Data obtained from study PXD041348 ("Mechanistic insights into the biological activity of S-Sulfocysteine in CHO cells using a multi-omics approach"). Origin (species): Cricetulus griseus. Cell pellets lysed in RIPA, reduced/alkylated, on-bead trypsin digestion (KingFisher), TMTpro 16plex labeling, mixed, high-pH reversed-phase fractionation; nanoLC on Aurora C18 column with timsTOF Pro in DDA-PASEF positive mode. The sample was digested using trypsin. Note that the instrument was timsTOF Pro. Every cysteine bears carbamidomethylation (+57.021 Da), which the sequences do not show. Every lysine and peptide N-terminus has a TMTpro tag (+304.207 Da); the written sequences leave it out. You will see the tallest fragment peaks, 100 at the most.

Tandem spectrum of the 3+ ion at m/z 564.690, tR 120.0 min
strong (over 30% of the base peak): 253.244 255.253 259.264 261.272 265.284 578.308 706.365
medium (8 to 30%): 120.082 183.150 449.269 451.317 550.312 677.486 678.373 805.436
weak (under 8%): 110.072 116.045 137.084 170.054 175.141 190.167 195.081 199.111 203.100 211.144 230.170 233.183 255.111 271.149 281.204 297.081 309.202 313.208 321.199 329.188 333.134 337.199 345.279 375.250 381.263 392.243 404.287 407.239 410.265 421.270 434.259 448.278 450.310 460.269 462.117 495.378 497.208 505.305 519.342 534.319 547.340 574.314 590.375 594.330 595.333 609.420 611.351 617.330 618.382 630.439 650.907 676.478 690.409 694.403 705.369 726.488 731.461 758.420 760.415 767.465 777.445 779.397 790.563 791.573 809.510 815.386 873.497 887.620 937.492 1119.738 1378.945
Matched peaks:
- 451.317: y1
- 677.486: y3
- 790.563: y4
- 887.620: y5
- 650.907: y9++
- 392.243: b1
- 449.269: b2
- 578.308: b3
- 706.365: b4
- 805.436: b5
- 421.270: a2
- 550.312: a3
- 678.373: a4
Sequence: SGEQVPLLLK (confidence 99%)
Molecular formula: C65[13C]14H136N14[15N]4O21 | Calculated monoisotopic mass: 1691.0479 Da | Cleavages seen: 8 of 9 | Source protein: Vacuolar protein sorting-associated protein 16 homolog (Vps16, G3H445) | Residues: 545-554 | Observed mass: 1691.048 Da